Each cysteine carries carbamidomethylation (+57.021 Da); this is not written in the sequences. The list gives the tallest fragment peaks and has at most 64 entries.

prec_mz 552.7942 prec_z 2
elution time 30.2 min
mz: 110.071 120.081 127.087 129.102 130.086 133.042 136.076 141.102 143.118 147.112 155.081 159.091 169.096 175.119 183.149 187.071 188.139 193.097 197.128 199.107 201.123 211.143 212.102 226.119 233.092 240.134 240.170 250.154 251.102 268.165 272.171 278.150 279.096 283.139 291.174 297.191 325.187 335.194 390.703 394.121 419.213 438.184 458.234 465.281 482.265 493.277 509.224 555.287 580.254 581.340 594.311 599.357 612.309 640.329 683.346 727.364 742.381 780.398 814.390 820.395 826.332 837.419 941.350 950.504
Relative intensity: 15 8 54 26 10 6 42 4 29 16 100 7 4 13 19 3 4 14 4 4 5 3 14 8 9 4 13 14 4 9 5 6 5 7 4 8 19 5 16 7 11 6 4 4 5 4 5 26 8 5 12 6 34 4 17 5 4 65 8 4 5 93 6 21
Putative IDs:
- GPIGPAGPPGER, probability 99%
Modifications: none
Calculated monoisotopic mass: 1103.5724 Da
Backbone bonds with an ion: 8 of 11
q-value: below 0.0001
Taxon: Homo sapiens
Measured neutral mass: 1103.574 Da
Ions assigned: 155.081 is b2+, 837.419 is y9+, 780.398 is y8+, 127.087 is a2+, 612.309 is y6+, 555.287 is y5+, 950.504 is y10+, 183.149 is internal PI-CO, 325.187 is b4+, 683.346 is y7+, 390.703 is y8++, 250.154 is b3-H2O+, 175.119 is y1+, 240.170 is a3+, 419.213 is y9++, 268.165 is b3+, 226.119 is internal GPA, 297.191 is a4+, 283.139 is internal GPAG, 169.096 is internal PA, 493.277 is b6+, 458.234 is y4+, 465.281 is a6+, 141.102 is internal PA-CO, 820.395 is y9-NH3+, 187.071 is internal GE, 211.143 is internal PI
Likely interfering peptide: KAAQVTIQSSGTFSTK, charge 3, m/z 551.97; its peaks: 147.112 is y1+, 335.194 is y3+, 640.329 is y6+, 727.364 is y7+, 814.390 is y8+

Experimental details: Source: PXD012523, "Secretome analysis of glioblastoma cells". Organism: Homo sapiens. Conditions of this sample: strain: LN308 glioblastoma cell line; material: conditioned medium (secretome); medium: serum-free DMEM; extract: ethanol-precipitated proteins, tryptic digest. Proteins were cut into peptides with trypsin. MS instrument: Q Exactive | fragmentation: HCD.